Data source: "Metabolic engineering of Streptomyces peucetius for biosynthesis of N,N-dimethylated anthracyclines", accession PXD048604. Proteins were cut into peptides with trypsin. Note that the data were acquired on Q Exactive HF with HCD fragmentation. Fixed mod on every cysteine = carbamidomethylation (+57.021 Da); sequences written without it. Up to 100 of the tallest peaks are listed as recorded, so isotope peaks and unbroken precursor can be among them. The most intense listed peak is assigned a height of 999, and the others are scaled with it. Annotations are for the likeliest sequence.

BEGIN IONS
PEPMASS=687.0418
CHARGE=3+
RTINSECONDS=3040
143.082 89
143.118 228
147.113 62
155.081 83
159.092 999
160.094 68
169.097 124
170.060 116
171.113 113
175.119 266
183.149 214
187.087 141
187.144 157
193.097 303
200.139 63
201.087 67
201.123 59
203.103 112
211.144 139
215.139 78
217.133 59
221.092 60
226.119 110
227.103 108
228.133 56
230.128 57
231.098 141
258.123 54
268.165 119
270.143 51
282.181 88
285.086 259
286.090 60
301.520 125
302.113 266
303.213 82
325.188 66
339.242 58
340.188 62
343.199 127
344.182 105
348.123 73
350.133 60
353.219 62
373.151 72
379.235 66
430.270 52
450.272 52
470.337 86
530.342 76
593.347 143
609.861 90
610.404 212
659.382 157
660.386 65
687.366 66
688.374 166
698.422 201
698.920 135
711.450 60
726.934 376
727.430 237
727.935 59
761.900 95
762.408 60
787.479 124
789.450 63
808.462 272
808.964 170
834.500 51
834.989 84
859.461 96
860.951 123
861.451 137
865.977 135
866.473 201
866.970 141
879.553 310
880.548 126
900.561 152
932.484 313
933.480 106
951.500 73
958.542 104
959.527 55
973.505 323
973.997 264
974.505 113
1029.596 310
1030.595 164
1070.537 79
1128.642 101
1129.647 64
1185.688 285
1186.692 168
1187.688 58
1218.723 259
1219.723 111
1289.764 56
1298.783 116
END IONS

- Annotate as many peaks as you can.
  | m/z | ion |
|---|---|
| 159.092 | immonium W |
| 726.934 | y13²⁺ |
| 1029.596 | y8 |
| 1185.688 | y10 |
| 808.462 | y14²⁺ |
| 175.119 | y1 |
| 727.430 | y13²⁺+i |
| 698.422 | y12²⁺ |
| 866.473 | y15²⁺+i |
| 808.964 | y14²⁺+i |
| 1186.692 | y10+i |
| 1030.595 | y8+i |
| 659.382 | y5 |
| 900.561 | y7 |
| 593.347 | y10²⁺ |
| 866.970 | y15²⁺+2i |
| 698.920 | y12²⁺+i |
| 865.977 | y15²⁺ |
| 787.479 | y6 |
| 268.165 | internal-GPL |
| 1298.783 | y11 |
| 143.082 | b2 |
| 303.213 | y2 |
| 530.342 | y4 |
| 373.151 | internal-AWD |
| 160.094 | immonium W+i |
| 325.188 | internal-GPLG |
| 660.386 | y5+i |
| 200.139 | y3-NH3²⁺ |
| 727.935 | y13²⁺+2i |
| 1187.688 | y10+2i |

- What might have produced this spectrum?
  AAWDYGPLGVELKENIKR, 0.99

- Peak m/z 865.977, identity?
  At m/z 865.977: y15²⁺, corresponding to the last 15 residues (DYGPLGVELKENIKR), charge 2+.

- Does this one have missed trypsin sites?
  The number of missed sites is 2: after K13 and K17.

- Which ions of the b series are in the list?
  b2.

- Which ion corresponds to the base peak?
  m/z 159.092 is immonium W: the immonium ion of tryptophan.